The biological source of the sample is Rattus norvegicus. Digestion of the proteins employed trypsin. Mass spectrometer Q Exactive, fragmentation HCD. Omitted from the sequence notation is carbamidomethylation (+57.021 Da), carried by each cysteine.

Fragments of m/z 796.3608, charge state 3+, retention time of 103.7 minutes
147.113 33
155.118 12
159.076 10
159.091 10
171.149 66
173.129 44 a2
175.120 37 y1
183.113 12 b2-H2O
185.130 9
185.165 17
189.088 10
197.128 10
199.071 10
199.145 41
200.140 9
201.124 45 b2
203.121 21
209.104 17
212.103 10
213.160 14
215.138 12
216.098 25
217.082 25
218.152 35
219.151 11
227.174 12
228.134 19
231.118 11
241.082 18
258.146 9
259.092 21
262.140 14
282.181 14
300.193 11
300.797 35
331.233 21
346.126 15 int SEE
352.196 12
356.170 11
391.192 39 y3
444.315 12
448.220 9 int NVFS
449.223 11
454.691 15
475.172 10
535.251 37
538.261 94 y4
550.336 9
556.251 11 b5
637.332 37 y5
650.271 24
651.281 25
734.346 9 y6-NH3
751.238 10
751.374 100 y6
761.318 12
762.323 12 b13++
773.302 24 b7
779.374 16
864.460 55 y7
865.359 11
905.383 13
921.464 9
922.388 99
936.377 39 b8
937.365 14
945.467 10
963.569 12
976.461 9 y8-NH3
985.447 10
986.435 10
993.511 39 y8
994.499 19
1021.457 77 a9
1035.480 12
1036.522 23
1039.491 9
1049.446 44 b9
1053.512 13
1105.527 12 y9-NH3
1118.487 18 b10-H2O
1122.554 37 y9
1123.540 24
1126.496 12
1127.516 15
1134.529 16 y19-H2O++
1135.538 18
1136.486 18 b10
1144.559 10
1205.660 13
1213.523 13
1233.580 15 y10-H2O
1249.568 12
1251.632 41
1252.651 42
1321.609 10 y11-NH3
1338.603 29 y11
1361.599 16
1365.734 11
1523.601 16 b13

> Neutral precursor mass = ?
Take the m/z, subtract 1.00728, multiply what remains by 3, and you get 2386.061 Da.

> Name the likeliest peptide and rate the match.
- TVM[Oxidation]AHGCYLSEEELNVFSER (confidence 0.99)

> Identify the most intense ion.
Ion: y6. m/z: 751.374. Corresponds to the last 6 residues (NVFSER), charge 1+.

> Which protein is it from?
Guanine deaminase (Gda, Q9WTT6), residues 275 to 294.

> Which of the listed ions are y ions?
y1, y3, y4, y5, y6, y7, y8, y9 and y11.

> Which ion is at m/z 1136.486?
At m/z 1136.486: b10, corresponding to the first 10 residues (TVMAHGCYLS), charge 1+.